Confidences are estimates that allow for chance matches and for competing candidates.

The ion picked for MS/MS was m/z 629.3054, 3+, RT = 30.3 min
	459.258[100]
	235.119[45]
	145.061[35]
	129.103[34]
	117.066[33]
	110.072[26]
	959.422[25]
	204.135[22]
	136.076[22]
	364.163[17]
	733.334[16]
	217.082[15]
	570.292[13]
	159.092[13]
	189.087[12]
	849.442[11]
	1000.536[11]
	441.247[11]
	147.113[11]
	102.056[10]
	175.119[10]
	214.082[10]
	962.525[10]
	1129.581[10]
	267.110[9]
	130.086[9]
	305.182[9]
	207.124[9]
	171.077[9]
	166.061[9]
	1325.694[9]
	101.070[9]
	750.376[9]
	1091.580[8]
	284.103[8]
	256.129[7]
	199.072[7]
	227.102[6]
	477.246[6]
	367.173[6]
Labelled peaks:
147.113: y1
204.135: y2
305.182: y3
459.258: y5
750.376: y7
849.442: y8
962.525: y9
1091.580: y10
1325.694: y12
145.061: b2
129.103: y1-H2O
130.086: y1-NH3
441.247: y5-H2O
570.292: y6-NH3
367.173: y7-NH3++
214.082: b3-H2O
117.066: a2
189.087: int SE-CO
199.072: int SE-H2O
207.124: int PH-CO
217.082: int SE
227.102: int EP
235.119: int PH
256.129: int PGT
267.110: int HE
364.163: int EPH
477.246: int PHEI
101.070: immonium Q
102.056: immonium E
110.072: immonium H
136.076: immonium Y
Possible identities:
1) SGSEAEPHEIVYQPGTGK: confident
Mods: none | Precursor mass error: +4.8 ppm | Backbone bonds with an ion: 10 of 17 | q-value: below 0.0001 | Protein match: Polymorphic outer membrane protein (HMPREF9195_00209, A0AA87NVD5)

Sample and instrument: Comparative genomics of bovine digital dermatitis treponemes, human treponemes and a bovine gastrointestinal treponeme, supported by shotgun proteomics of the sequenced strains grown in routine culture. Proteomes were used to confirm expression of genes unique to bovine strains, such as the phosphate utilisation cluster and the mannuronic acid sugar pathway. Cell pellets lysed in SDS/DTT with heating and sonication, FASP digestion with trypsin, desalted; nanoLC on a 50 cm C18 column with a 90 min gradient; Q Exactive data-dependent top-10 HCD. Experimental condition: material: cell pellet. Enzyme used for proteolysis: trypsin. The data come from Q Exactive.